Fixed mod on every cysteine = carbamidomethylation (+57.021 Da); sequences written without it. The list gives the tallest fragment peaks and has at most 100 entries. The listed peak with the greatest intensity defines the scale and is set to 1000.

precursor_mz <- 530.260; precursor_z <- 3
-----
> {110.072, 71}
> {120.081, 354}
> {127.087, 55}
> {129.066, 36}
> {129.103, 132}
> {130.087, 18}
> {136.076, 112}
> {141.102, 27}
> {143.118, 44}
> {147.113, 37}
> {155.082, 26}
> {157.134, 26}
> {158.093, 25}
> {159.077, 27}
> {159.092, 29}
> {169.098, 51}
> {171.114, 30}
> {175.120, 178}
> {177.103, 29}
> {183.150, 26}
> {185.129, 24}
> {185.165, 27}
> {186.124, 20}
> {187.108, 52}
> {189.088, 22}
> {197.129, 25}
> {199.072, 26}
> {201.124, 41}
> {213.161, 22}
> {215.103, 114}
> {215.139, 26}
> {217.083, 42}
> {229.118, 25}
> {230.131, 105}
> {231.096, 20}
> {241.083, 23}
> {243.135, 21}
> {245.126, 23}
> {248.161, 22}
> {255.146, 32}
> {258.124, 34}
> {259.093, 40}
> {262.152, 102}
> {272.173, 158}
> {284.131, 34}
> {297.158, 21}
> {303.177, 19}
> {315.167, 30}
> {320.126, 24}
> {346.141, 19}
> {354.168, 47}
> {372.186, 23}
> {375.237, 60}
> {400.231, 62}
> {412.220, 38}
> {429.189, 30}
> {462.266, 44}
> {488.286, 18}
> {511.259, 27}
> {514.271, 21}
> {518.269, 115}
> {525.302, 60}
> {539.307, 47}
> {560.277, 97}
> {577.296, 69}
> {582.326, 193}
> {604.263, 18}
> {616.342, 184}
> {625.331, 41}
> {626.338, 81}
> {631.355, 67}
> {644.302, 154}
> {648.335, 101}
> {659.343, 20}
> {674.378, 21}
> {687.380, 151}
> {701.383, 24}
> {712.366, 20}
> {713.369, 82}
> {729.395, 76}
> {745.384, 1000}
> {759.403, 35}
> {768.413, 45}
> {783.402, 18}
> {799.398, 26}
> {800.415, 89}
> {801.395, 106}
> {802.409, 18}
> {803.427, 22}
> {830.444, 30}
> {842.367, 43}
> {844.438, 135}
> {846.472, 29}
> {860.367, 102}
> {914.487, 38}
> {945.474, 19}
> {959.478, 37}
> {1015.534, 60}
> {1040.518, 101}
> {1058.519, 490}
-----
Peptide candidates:
* KGEPLGFDTDEQPR | 99%
Modified residues: none | Calculated monoisotopic mass: 1587.7529 Da | Matched intensity: 23% | Bonds covered: 10 of 13 | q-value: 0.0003 | Protein: Acetyl-CoA acetyltransferase (atoB, Q9I2A8) | Protein positions: 208-221 | Species: Pseudomonas aeruginosa | Precursor neutral mass: 1587.758 Da | Order not fixed by the main ion series: K1-G2, D8-T9, D10-E11
Fragment ions: imm. F at 120.081 | y1-NH3 at 158.093 | b2-NH3 at 169.098 | y1 at 175.120 | b2 at 186.124 | y2-NH3 at 255.146 | y2 at 272.173 | b3-H2O at 297.158 | b3 at 315.167 | internal-GFD at 320.126 | y3 at 400.231 | b4 at 412.220 | y4-H2O at 511.259 | b5 at 525.302 | b6 at 582.326 | y5 at 644.302 | b7-NH3 at 712.366 | b7 at 729.395 | y7-H2O at 842.367 | b9 at 945.474

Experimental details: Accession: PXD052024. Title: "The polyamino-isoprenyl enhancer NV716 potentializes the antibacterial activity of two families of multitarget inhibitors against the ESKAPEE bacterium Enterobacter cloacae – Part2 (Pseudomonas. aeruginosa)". Source species: Pseudomonas aeruginosa BWHPSA046. Conditions of this sample: strain: PAO1; material: total cell lysate; extract: streptavidin enrichment of desthiobiotin-clicked proteins. Proteolysis: trypsin. Which instrument? Q Exactive Plus. Where isotope peaks gave a fragment's charge, it was converted to its singly charged m/z.